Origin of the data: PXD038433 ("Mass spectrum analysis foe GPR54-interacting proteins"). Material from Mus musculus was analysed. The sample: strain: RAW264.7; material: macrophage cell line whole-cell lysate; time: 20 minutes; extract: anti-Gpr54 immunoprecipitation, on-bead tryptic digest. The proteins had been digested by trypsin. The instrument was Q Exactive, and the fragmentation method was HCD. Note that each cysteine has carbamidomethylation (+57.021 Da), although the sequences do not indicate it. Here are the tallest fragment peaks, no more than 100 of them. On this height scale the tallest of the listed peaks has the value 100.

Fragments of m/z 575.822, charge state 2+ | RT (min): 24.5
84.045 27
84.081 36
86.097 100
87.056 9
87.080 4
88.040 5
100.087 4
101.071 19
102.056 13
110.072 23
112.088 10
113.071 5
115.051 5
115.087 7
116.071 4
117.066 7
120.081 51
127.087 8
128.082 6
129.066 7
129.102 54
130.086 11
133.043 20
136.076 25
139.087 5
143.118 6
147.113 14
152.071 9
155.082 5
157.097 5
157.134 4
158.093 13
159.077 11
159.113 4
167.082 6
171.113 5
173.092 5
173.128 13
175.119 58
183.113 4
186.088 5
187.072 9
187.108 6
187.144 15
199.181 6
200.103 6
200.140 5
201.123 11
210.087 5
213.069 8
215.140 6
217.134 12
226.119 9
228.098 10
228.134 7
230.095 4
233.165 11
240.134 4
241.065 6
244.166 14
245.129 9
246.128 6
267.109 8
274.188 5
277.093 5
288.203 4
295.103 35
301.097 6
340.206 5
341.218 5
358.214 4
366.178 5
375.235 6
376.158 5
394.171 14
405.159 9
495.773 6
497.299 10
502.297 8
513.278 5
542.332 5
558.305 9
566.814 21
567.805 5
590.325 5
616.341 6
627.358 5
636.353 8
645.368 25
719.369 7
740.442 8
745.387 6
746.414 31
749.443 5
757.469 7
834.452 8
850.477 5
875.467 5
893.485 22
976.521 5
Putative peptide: [+27.9949]-EHVIEALRR, 65%
Precursor neutral mass: 1149.629 Da
Peak labels: E-H2O immonium = 84.045, L/I immonium = 86.097, E immonium = 102.056, H immonium = 110.072, R-NH3 immonium = 112.088, y_1-NH3 = 158.093, y_1 = 175.119, b_4-H2O^2 = 245.129, a_2 = 267.109, b_2-H2O = 277.093, b_2 = 295.103, a_3 = 366.178, b_3-H2O = 376.158, b_3 = 394.171, y_8^2 = 497.299, precursor-H2O^2 = 566.814, y_5-NH3 = 627.358, y_6-NH3 = 740.442, y_6 = 757.469, b_8 = 976.521